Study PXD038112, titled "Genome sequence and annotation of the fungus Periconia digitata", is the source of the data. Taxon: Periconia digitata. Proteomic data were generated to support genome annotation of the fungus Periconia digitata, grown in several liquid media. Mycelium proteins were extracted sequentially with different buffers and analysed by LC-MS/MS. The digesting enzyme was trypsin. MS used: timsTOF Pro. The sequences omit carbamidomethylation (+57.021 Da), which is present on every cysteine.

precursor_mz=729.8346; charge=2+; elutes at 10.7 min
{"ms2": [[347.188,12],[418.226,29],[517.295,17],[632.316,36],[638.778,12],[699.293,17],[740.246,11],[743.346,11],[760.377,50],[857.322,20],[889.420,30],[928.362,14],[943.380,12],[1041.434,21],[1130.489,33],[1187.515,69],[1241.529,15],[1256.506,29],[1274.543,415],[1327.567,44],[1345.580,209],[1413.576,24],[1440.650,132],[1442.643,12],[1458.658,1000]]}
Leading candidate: IASGN[Ammonia-loss]GSEQDVAEAK - 0.70
Fragment assignments: {"347.188": "y3", "418.226": "y4", "517.295": "y5", "632.316": "y6", "699.293": "b8", "743.346": "y7-NH3", "760.377": "y7", "889.420": "y8", "1041.434": "b11", "1130.489": "y11", "1187.515": "y12", "1241.529": "b13", "1274.543": "y13", "1327.567": "y14-H2O", "1345.580": "y14", "1458.658": "prec"}